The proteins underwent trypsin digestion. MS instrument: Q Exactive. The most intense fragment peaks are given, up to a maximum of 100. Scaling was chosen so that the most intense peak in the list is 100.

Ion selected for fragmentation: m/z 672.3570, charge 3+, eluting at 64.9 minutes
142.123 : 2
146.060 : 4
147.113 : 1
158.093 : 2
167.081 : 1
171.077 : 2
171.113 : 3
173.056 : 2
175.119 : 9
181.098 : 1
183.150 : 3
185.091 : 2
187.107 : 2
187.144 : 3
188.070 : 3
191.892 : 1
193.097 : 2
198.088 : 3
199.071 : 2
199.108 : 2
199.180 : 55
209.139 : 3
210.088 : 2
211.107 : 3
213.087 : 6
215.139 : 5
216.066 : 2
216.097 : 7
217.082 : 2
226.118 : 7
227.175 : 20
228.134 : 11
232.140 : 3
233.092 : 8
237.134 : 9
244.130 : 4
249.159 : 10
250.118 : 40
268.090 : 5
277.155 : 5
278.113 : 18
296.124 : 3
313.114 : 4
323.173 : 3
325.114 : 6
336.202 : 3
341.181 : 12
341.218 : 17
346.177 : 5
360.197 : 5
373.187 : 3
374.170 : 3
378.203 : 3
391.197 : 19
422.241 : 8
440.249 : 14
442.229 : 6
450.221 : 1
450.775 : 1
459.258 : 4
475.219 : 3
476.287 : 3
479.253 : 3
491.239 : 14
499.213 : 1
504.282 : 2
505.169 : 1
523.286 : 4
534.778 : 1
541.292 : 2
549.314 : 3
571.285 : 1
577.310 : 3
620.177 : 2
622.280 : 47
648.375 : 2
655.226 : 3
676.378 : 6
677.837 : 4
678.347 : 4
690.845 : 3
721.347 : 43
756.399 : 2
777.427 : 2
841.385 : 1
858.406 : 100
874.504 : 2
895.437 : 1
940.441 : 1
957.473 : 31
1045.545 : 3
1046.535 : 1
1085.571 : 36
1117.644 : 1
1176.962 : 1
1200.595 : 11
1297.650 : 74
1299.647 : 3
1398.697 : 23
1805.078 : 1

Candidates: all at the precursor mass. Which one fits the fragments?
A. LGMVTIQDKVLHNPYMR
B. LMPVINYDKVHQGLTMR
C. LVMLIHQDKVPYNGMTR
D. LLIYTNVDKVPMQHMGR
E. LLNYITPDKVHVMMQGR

(E)

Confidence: secure
Fragment matches: [(175.119, "y1+"), (232.140, "y2+"), (360.197, "y3+"), (491.239, "y4+"), (622.280, "y5+"), (721.347, "y6+"), (858.406, "y7+"), (957.473, "y8+"), (1085.571, "y9+"), (1200.595, "y10+"), (1297.650, "y11+"), (1398.697, "y12+"), (756.399, "y13++"), (227.175, "b2+"), (341.218, "b3+"), (504.282, "b4+"), (158.093, "y1-NH3+"), (841.385, "y7-NH3+"), (940.441, "y8-NH3+"), (534.778, "y9-NH3++"), (690.845, "y12-H2O++"), (199.180, "a2+"), (476.287, "a4+"), (171.113, "internal TP-CO"), (181.098, "internal TP-H2O"), (185.091, "internal PD-CO"), (187.144, "internal IT-CO"), (199.108, "internal TP"), (209.139, "internal VH-CO"), (213.087, "internal PD"), (215.139, "internal IT"), (228.134, "internal LN"), (237.134, "internal VH"), (244.130, "internal DK"), (249.159, "internal YI-CO"), (250.118, "internal NY-CO"), (277.155, "internal YI"), (278.113, "internal NY"), (336.202, "internal VHV"), (341.181, "internal PDK"), (378.203, "internal YIT"), (391.197, "internal LNY"), (440.249, "internal PDKV"), (442.229, "internal TPDK"), (499.213, "internal HVMM"), (577.310, "internal PDKVH"), (676.378, "internal PDKVHV")]